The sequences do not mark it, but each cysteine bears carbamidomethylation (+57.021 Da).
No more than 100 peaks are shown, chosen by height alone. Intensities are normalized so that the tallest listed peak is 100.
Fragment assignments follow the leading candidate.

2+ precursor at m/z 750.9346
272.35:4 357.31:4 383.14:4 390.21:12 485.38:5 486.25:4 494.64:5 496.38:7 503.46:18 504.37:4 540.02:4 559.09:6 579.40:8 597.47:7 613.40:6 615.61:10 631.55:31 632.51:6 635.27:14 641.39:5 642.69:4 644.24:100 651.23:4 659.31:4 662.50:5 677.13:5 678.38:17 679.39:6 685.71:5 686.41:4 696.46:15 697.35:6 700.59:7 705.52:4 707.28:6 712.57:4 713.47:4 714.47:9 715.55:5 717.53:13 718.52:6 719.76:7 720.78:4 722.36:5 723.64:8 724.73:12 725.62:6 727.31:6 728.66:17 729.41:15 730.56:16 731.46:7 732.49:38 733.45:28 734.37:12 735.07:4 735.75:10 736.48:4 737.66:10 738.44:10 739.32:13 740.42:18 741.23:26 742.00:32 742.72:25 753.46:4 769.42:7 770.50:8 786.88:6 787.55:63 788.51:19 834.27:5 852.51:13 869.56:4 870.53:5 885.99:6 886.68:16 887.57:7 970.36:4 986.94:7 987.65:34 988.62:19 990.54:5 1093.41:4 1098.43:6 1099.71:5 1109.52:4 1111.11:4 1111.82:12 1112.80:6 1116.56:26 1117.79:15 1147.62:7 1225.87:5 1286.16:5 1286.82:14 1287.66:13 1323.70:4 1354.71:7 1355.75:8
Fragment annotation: [(272.35, "b3"), (357.31, "a4"), (390.21, "y3"), (496.38, "b5-H2O"), (503.46, "y4"), (504.37, "y4+i"), (597.47, "b6-H2O"), (615.61, "y11^2 or b6"), (631.55, "y5"), (632.51, "y5+i"), (644.24, "y12^2"), (696.46, "b7-H2O"), (697.35, "b7-H2O+i"), (712.57, "y6-H2O"), (713.47, "y6-NH3"), (714.47, "b7"), (715.55, "b7+i"), (730.56, "y6"), (731.46, "y6+i"), (742.00, "precursor-H2O^2"), (753.46, "b8-H2O"), (770.50, "y7-NH3"), (787.55, "y7"), (788.51, "y7+i"), (852.51, "b9-H2O"), (869.56, "y8-NH3"), (870.53, "b9"), (886.68, "y8"), (887.57, "y8+i"), (987.65, "y9"), (988.62, "y9+i"), (1099.71, "y10-NH3"), (1111.82, "b11"), (1112.80, "b11+i"), (1225.87, "b12"), (1286.82, "y12"), (1287.66, "y12+i")]
Peptide matches: {"TIGLETVGVKINEK": "high, 99%"}
Modifications: none
Elemental formula: C66H117N17O22
Mass error: -0.8 ppm
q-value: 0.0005
From protein: Thioredoxin reductase 1, cytoplasmic (Txnrd1, Q9JMH6)
Residues: 413-426
Order not fixed by the main ion series: T1-I2, L4-E5, E13-K14

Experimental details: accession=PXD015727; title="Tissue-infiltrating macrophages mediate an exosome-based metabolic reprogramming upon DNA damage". Organism of origin: Mus musculus. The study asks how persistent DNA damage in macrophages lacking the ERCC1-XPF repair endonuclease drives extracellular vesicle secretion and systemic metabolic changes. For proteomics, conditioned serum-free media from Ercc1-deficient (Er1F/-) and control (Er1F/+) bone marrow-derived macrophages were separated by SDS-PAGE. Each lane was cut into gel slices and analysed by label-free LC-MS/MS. Sample conditions: run type: fraction series; material: bone marrow-derived macrophage conditioned medium; medium: serum-free medium; time: 24 hours culture; extract: SDS-PAGE gel slices, in-gel trypsin digest. Enzyme: trypsin. Data acquired on LTQ Orbitrap. MS2 resolution: low (0.5 m/z tolerance).